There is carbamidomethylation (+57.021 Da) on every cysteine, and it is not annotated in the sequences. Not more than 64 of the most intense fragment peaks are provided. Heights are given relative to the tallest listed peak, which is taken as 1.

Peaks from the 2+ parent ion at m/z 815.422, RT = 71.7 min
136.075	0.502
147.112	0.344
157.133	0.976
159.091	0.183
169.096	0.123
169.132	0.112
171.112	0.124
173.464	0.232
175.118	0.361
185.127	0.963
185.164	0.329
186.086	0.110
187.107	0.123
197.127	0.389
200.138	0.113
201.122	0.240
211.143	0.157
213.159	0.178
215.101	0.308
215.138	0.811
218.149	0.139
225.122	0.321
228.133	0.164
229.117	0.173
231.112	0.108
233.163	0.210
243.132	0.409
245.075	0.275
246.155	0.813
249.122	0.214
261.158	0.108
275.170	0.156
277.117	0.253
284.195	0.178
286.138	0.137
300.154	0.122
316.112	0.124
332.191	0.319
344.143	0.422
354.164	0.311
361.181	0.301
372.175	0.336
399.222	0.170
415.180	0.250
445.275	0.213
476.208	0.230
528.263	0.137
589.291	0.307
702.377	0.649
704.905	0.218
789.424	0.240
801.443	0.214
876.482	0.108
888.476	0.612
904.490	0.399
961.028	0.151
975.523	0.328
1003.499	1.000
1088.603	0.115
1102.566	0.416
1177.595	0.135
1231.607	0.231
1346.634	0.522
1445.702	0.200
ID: AIVDEVDSVLIDDAR - very strong, 99%
Modified residues: none; Calculated mass: 1628.8257 Da; Share of listed intensity explained: 56%; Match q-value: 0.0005; Termini: one end was not made by the enzyme; Order not shown by the fragments: A1-I2
Peak assignments: 157.133 = a2+; 169.096 = int SV-H2O; 175.118 = y1+; 185.127 = b2+; 185.164 = int IV-CO; 187.107 = int SV; 201.122 = int EV-CO; 213.159 = int IV; 215.101 = int VD; 229.117 = int EV; 245.075 = int DE; 246.155 = y2+; 284.195 = b3+; 344.143 = int VDE; 361.181 = y3+; 399.222 = b4+; 415.180 = int IDDA; 476.208 = y4+; 528.263 = b5+; 589.291 = y5+; 702.377 = y6+; 801.443 = y7+; 888.476 = y8+; 1003.499 = y9+; 1102.566 = y10+; 1231.607 = y11+; 1346.634 = y12+; 1445.702 = y13+

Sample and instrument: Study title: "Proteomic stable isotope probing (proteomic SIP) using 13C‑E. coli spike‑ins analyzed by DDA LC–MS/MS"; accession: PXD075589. Sample details: organism: mouse gut microbiome with Escherichia coli spike-in; material: feces peptides spiked with E. coli peptides; treatment: 13C-labeled E. coli peptide spike-in; dose: 50 atom% 13C. Proteins were digested with trypsin. Precursors were fragmented using HCD; instrument: Orbitrap Fusion.